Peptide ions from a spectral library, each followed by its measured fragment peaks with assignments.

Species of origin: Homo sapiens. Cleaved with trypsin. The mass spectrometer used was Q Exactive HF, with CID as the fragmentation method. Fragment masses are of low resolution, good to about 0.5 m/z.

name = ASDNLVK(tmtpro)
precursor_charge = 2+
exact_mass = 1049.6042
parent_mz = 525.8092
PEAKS
(272.15, 14)
(299.23, 10)
(327.16, 20)
(343.13, 11)
(388.22, 32) (b4)
(389.29, 11) (b4 13C)
(425.09, 11)
(430.10, 12)
(442.23, 16)
(446.87, 17)
(450.32, 23)
(451.32, 1000) (y1)
(452.25, 57) (y1 13C)
(456.17, 36)
(466.19, 23)
(468.04, 14)
(473.24, 52) (a5)
(483.25, 48) (b5-H2O)
(484.22, 203) (b5-NH3)
(485.15, 21) (b5-NH3 13C)
(493.91, 20)
(494.84, 12)
(499.49, 19)
(501.26, 472) (b5)
(502.32, 38) (b5 13C)
(503.63, 26)
(504.54, 21)
(507.66, 20)
(508.31, 59)
(509.38, 24)
(512.28, 14)
(514.09, 14)
(517.07, 264) (precursor-H2O++)
(518.04, 12)
(519.81, 16)
(549.35, 14)
(550.37, 886) (y2)
(551.46, 54) (y2 13C)
(555.30, 25)
(565.24, 69)
(572.31, 32) (a6)
(582.25, 72) (b6-H2O)
(583.29, 250) (b6-NH3)
(584.24, 19) (b6-NH3 13C)
(600.28, 374) (b6)
(601.25, 42) (b6 13C)
(619.17, 15)
(648.01, 35)
(648.74, 18)
(649.98, 19)
(663.42, 48) (y3)
(709.47, 14)
(710.58, 17)
(777.57, 17)
(779.31, 18)
(890.45, 11)
(893.40, 16)
(895.47, 13)
Probability: 0.98